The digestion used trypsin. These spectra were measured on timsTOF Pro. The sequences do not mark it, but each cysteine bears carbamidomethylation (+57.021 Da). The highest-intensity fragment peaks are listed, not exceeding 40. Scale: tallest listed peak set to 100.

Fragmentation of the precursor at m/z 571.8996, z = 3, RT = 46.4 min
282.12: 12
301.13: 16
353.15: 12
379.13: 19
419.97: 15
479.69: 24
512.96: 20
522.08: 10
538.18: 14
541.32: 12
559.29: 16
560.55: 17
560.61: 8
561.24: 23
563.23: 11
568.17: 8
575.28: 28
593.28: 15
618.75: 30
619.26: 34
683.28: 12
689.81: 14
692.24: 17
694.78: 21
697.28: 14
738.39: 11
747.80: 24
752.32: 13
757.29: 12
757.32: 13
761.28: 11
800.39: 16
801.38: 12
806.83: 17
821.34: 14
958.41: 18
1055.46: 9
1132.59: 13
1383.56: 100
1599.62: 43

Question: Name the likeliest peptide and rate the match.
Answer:
1. NSEFDYHMN[Deamidated]DDLGR (prob. 98%)

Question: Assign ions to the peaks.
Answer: 575.28 -> y5+ | 821.34 -> y7+ | 958.41 -> y8+ | 561.24 -> y9++ | 618.75 -> y10++ | 1383.56 -> y11+ | 1599.62 -> y13+ | 683.28 -> y11-H2O++ | 747.80 -> y12-H2O++ | 761.28 -> b13-H2O++ | 301.13 -> int. YH | 563.23 -> int. FDYH

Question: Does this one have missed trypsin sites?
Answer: Zero.